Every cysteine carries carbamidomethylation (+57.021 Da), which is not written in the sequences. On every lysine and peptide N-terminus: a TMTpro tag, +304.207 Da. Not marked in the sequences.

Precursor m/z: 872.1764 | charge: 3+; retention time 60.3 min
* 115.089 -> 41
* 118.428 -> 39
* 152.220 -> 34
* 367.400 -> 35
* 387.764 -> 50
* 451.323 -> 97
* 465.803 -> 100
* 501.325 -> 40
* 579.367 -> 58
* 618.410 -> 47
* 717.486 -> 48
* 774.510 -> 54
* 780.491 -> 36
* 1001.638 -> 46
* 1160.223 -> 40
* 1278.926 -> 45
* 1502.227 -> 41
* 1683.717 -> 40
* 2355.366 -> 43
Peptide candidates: {"ITVVGVGAVGMACAISILM[+15.9949]K": "favoured", "ITVVGVGAVGM[+15.9949]ACAISILMK": "outside chance"}
The site of the modification is ambiguous.
Protein: L-lactate dehydrogenase A chain (Ldha, P06151) | Protein's organism: Mus musculus | Measured neutral mass: 2613.507 Da
Matched peaks, assuming the first:
451.323 → y1
717.486 → b4
774.510 → b5
1001.638 → b8

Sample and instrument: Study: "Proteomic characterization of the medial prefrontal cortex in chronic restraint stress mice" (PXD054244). Taxon: Mus musculus. The sample: material: medial prefrontal cortex. enzyme=trypsin. Recorded on Orbitrap Fusion Lumos.